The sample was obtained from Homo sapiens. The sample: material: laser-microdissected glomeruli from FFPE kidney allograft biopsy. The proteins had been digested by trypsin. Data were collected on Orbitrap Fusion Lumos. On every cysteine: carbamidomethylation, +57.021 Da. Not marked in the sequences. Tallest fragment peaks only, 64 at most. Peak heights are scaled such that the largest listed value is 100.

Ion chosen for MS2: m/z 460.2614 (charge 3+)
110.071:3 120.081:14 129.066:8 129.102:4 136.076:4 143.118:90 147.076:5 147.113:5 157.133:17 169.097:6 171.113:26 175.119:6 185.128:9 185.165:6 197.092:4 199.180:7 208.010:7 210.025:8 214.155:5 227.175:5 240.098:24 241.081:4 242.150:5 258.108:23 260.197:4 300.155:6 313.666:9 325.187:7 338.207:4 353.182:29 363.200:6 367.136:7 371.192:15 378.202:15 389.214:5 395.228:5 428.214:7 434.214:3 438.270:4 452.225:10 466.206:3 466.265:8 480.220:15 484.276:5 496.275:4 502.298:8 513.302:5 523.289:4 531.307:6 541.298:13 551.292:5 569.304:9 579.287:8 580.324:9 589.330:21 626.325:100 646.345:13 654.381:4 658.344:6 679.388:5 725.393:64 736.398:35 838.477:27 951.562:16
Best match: GLEQLLVGGS[Formyl]HLK
How sure: 0.85
Not ruled out: something unlisted, probability 0.15
Modifications: formylation on S10 | Chemical formula: C61H103N17O19 | Calculated mass: 1377.7616 Da | Intensity explained: 65% | Bonds covered: 9 of 12 | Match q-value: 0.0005 | Source protein: Collagen alpha-1(VI) chain (COL6A1, P12109) | Taxon: Homo sapiens
Fragment matches:
imm H 110.071
y1-H2O 129.102
a2 143.118
y1 147.113
b2 171.113
int(LL-CO) 199.180
int(QL-CO) 214.155
int(LL) 227.175
int(EQ-H2O) 240.098
int(QL) 242.150
int(EQ) 258.108
y2 260.197
b3 300.155
y6²⁺ 313.666
int(LEQ-H2O) 353.182
y7²⁺ 363.200
int(GGS[Formyl]H) 367.136
int(LEQ) 371.192
b4 428.214
int(LEQL) 484.276
a5 513.302
b5-H2O 523.289
y10-H2O²⁺ 531.307
b5 541.298
y5-H2O 551.292
y5 569.304
y6 626.325
b6 654.381
y7 725.393
y8 838.477
y9 951.562